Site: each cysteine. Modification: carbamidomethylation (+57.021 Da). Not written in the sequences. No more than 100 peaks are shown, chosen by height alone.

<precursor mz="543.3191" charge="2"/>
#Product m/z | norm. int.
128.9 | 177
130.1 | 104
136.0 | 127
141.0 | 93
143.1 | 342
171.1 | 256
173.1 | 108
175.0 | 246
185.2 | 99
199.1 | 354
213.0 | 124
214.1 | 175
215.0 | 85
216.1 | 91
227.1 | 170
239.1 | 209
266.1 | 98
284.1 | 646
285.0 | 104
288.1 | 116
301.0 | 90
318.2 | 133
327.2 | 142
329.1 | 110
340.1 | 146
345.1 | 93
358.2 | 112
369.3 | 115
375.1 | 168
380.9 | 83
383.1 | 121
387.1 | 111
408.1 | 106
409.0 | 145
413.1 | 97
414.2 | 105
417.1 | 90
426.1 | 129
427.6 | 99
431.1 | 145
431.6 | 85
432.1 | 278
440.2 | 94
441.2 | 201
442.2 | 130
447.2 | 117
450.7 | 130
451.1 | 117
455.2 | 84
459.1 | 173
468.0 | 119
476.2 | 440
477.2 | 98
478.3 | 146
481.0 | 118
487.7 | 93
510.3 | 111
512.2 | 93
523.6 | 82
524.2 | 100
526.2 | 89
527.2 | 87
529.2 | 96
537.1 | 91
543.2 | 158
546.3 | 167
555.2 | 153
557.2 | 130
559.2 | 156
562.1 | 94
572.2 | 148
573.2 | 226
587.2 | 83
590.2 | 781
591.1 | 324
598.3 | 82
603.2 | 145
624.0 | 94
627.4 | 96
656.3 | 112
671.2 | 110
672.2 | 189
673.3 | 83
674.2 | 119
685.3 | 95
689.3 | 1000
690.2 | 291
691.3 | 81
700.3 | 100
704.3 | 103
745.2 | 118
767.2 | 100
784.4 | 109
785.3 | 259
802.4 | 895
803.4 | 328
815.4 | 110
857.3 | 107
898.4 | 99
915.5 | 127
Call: GLIIVNTGNGK
Confidence: confident, 99%
Other candidates: none found
PTMs: none | Error: -0.4 ppm | Matched intensity: 37% | Bond coverage: 7 of 10 | Source protein: Cob(I)yrinic acid a,c-diamide adenosyltransferase (Tery_0786, Q117W8) | Species: Trichodesmium erythraeum | Order not fixed by the main ion series: G1-L2, N9-K11
Fragment annotation: 143.1 a2; 171.1 b2; 266.1 b3-H2O; 284.1 b3; 318.2 y3; 375.1 y4; 476.2 y5; 477.2 y5 13C; 478.3 b5-H2O; 572.2 y6-H2O; 590.2 y6; 591.1 y6 13C; 689.3 y7; 690.2 y7 13C; 802.4 y8; 803.4 y8 13C; 915.5 y9

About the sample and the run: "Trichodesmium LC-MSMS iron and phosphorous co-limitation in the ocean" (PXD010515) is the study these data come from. Taxonomy: Trichodesmium erythraeum IMS101. The sample: strain: IMS101. Digestion: trypsin. Tandem mass spectra were obtained on Orbitrap Fusion. Fragment tolerance: 0.5 m/z.